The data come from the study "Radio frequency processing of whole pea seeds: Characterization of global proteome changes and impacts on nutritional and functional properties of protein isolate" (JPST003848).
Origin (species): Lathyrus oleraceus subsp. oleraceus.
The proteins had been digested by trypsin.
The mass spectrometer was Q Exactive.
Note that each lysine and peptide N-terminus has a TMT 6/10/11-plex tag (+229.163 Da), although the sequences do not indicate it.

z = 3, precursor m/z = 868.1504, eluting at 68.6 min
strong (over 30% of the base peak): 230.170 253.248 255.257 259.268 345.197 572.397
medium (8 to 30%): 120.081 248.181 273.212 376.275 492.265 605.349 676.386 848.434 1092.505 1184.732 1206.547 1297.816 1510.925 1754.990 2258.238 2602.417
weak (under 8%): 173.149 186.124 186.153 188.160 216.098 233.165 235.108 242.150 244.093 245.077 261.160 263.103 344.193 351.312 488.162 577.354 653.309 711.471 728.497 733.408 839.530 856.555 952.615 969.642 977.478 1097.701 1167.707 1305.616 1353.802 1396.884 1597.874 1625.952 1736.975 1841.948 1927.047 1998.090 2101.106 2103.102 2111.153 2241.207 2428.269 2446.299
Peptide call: N(deam)FLAGDEDNVISQIQRPVK
Certainty: 0.99
Other contenders: none close
PTMs: deamidation on N1
Molecular formula: C109[13C]8H190N28[15N]2O36
Calculated monoisotopic mass: 2601.4168 Da
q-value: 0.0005
Assigned peaks: 120.081: F immonium; 216.098: internal SQ; 230.170: cleaved tag; 233.165: internal FL-28; 242.150: internal QI; 244.093: internal AGD; 245.077: internal DE; 261.160: internal FL; 345.197: b1; 376.275: y1; 492.265: b2; 572.397: y3; 577.354: a3; 605.349: b3; 676.386: b4; 711.471: y4-17; 728.497: y4; 733.408: b5; 839.530: y5-17; 848.434: b6; 856.555: y5; 952.615: y6-17; 969.642: y6; 977.478: b7; 1092.505: b8; 1097.701: y7; 1167.707: y8-17; 1184.732: y8; 1206.547: b9; 1297.816: y9; 1305.616: b10; 1396.884: y10; 1510.925: y11; 1625.952: y12; 1736.975: y13-18; 1754.990: y13; 1927.047: y15; 1998.090: y16; 2111.153: y17; 2241.207: y18-17; 2258.238: y18; 2602.417: precursor